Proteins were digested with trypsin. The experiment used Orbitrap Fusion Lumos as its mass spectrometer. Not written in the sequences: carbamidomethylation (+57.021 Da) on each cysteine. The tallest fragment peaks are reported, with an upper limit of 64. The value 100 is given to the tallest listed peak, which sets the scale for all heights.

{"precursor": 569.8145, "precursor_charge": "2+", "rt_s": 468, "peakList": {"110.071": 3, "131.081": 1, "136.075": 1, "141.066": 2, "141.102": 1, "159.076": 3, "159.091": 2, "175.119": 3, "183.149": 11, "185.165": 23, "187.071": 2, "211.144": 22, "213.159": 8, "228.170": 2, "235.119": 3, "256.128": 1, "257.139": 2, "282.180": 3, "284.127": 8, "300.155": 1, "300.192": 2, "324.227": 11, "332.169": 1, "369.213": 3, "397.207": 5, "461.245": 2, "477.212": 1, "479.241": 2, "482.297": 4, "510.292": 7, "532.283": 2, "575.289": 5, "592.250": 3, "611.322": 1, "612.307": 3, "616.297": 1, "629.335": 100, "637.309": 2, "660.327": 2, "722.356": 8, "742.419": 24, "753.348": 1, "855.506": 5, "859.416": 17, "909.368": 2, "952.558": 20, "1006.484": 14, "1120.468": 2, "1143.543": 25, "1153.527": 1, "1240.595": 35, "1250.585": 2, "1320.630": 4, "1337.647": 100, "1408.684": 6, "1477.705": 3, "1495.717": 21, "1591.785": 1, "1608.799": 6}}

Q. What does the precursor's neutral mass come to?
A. Applying (m/z − 1.00728) × 2 yields 1137.614 Da.

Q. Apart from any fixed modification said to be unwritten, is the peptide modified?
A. No, none.

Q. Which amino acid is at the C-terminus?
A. R, that is, arginine.

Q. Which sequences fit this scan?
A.
1. GEPLLPAGTQR (confidence 99%)

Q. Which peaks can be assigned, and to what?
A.
ion	m/z
a2	159.076
y1	175.119
b2	187.071
a3	256.128
int. LPA	282.180
b3	284.127
int. PLL	324.227
a4	369.213
b4	397.207
y4	461.245
a5	482.297
b5	510.292
y5	532.283
y6-18	611.322
y6-17	612.307
y6	629.335
y7	742.419
y8	855.506
y9	952.558

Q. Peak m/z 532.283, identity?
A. m/z 532.283, ion y5, the last 5 residues (AGTQR), charge 1+.

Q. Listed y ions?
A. y1, y4, y5, y6, y7, y8 and y9.

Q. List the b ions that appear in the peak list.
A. b2, b3, b4 and b5.

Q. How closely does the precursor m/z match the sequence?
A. Computed m/z 569.8144, giving +0.2 ppm error.